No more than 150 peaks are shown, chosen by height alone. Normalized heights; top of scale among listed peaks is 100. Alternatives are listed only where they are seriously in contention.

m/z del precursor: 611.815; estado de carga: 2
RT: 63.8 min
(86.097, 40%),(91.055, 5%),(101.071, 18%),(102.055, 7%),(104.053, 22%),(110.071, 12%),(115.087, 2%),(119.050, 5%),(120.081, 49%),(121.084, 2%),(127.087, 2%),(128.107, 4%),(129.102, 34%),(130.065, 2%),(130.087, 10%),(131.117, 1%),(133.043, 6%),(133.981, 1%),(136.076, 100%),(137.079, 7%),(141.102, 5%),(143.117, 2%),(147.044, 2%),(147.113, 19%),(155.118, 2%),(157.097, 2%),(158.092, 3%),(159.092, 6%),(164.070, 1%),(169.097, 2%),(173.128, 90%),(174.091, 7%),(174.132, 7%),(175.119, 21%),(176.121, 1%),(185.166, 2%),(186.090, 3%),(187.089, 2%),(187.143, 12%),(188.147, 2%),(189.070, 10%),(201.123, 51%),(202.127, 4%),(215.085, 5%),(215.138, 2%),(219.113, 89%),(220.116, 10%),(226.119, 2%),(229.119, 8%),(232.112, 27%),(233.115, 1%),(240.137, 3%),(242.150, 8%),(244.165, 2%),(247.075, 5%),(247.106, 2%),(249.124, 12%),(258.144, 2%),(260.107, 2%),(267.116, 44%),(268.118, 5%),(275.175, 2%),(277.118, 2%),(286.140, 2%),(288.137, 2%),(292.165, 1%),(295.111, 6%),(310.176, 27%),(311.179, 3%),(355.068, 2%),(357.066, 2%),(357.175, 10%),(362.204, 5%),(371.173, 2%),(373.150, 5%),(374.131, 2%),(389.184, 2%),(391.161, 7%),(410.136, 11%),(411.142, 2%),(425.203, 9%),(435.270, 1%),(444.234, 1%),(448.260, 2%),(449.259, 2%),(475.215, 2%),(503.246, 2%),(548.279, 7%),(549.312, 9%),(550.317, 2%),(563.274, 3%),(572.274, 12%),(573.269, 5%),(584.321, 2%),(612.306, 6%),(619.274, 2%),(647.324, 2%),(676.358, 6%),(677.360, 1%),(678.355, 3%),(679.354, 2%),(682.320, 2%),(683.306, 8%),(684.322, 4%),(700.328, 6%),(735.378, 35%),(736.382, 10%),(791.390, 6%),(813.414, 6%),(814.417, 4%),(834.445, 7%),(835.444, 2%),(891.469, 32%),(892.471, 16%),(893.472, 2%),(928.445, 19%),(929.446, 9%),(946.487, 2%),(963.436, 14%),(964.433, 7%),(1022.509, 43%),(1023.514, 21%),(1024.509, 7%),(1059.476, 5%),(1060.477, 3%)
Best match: TVMGVGENFLR
Posterior probability: 0.99
Other contenders: none
Elemental formula: C53H87N15O16S | Calculated monoisotopic mass: 1221.6176 Da | Share of listed intensity explained: 40% | Protein's organism: Dreissena polymorpha | Observed mass: 1221.615 Da | Stretches of unproven order: T1-V2, F9-L10
Peak assignments: 86.097 imm(L/I), 102.055 imm(E), 104.053 imm(M), 120.081 imm(F), 121.084 imm(F) 13C, 158.092 y1-NH3, 173.128 a2, 174.132 a2 13C, 175.119 y1, 176.121 y1 13C, 201.123 b2, 202.127 b2 13C, 286.140 internal-VGE, 288.137 internal-VMG, 371.173 b4-H2O, 373.150 internal-ENF-H2O, 389.184 b4, 391.161 internal-ENF, 435.270 y3, 503.246 y9-NH3 2+, 549.312 y4, 550.317 y4 13C, 678.355 y5, 679.354 y5 13C, 735.378 y6, 736.382 y6 13C, 834.445 y7, 835.444 y7 13C, 891.469 y8, 892.471 y8 13C, 893.472 y8 13C2, 1022.509 y9, 1023.514 y9 13C, 1024.509 y9 13C2

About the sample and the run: The sample comes from Dreissena polymorpha. The proteins underwent trypsin digestion. Tandem mass spectra were obtained on Q Exactive.